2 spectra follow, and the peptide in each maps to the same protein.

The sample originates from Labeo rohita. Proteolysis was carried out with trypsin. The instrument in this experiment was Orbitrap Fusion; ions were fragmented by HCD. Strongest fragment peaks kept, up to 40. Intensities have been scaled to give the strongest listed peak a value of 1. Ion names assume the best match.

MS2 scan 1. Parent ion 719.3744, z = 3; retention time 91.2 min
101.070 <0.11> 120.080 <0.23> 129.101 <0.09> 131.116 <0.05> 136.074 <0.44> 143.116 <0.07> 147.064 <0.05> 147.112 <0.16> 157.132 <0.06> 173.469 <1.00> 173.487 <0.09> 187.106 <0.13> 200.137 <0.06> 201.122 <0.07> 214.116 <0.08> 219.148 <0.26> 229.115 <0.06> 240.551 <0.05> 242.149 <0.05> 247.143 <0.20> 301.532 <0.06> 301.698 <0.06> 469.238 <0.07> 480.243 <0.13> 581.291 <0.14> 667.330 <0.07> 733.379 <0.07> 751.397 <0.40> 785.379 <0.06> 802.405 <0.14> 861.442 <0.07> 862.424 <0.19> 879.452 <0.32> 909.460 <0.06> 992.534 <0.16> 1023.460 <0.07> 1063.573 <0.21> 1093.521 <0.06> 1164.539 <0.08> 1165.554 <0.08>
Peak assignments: 147.112 -> y1, 480.243 -> y4, 581.291 -> y5, 751.397 -> y7, 879.452 -> y8, 992.534 -> y9, 1063.573 -> y10, 247.143 -> b2, 802.405 -> b7, 1093.521 -> b9, 129.101 -> y1-H2O, 733.379 -> y7-H2O, 861.442 -> y8-H2O, 862.424 -> y8-NH3, 785.379 -> b7-NH3, 219.148 -> a2, 201.122 -> int. ID-CO, 214.116 -> int. VN, 229.115 -> int. ID, 242.149 -> int. LQ, 101.070 -> imm(Q), 120.080 -> imm(F), 136.074 -> imm(Y)
What it could be:
- FVVNIDNYQALQGLTTTMK: 99%

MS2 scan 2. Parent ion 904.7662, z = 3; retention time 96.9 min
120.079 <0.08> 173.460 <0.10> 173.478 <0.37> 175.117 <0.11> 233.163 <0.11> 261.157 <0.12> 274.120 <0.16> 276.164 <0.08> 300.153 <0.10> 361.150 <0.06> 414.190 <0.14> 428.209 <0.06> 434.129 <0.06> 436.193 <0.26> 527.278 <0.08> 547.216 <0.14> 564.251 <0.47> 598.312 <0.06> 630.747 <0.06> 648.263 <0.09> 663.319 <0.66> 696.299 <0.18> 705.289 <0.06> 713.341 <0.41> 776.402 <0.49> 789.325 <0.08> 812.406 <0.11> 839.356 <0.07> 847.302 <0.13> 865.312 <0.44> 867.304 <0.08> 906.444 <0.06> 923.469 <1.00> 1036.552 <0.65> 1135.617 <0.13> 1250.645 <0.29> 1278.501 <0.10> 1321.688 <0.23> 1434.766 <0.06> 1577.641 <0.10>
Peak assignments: 175.117 -> y1, 276.164 -> y2, 436.193 -> y3, 564.251 -> y4, 663.319 -> y5, 776.402 -> y6, 923.469 -> y7, 1036.552 -> y8, 1135.617 -> y9, 1250.645 -> y10, 1321.688 -> y11, 1434.766 -> y12, 274.120 -> b2, 361.150 -> b3, 547.216 -> b5, 648.263 -> b6, 865.312 -> b8, 1278.501 -> b12, 1577.641 -> b15, 906.444 -> y7-NH3, 847.302 -> b8-H2O, 233.163 -> int. IF-CO, 261.157 -> int. IF, 300.153 -> int. LAD, 428.209 -> int. QLAD, 434.129 -> int. C(cam)SAD, 527.278 -> int. PSTQL, 598.312 -> int. PSTQLA, 120.079 -> imm(F)
What it could be:
- LC(cam)SADTGC(cam)PSTQLADVIFLVQC(cam)TR: 99%

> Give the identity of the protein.
Collagen alpha-6(VI) chain (H4Q32_017381, A0ABQ8LZM1).